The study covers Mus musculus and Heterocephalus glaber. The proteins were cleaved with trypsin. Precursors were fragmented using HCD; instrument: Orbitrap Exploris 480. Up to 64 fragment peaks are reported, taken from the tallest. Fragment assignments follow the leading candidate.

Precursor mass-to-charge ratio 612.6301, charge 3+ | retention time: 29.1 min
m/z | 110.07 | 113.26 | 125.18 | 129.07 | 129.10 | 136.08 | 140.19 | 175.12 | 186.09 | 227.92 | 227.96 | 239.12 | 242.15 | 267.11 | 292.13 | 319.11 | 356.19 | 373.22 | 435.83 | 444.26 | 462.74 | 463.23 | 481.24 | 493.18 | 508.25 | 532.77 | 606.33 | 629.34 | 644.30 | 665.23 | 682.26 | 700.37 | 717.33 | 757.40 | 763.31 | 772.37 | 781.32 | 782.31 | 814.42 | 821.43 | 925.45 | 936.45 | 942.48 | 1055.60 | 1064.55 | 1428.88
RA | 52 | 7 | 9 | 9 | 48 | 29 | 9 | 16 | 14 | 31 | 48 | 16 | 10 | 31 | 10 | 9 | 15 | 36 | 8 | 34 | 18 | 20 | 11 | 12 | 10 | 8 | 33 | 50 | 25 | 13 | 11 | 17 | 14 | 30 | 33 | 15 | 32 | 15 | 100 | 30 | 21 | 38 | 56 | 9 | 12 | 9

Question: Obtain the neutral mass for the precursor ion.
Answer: 1834.868 Da, found by subtracting 1.00728 from the m/z and multiplying the difference by 3.

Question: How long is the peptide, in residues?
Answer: The peptide has 18 residues.

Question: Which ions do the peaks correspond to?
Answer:
  175.12 y1 +R
  373.22 y3 +PT
  444.26 y4 +A
  629.34 y6 +GQ
  700.37 y7 +A
  757.40 y8 +G
  814.42 y9 +G
  942.48 y10 +Q
  682.26 b6
  781.32 b7 +V
  356.19 y3-NH3
  925.45 y10-NH3
  462.74 y10-H2O²⁺
  463.23 y10-NH3²⁺
  493.18 b4-H2O
  665.23 b6-NH3
  763.31 b7-H2O
  129.07 internal GA
  186.09 internal QG
  242.15 internal LQ
  136.08 imm Y

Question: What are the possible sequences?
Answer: EAYM[Oxidation]GNVLQGGAGQAPTR
P(correct): 0.99

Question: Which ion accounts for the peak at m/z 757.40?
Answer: m/z 757.40, ion y8, the last 8 residues (GAGQAPTR), charge 1+.

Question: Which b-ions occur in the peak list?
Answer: b6 and b7.

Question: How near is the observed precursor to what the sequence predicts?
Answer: The theoretical value, m/z 612.6283, yields a relative error of +2.9 ppm.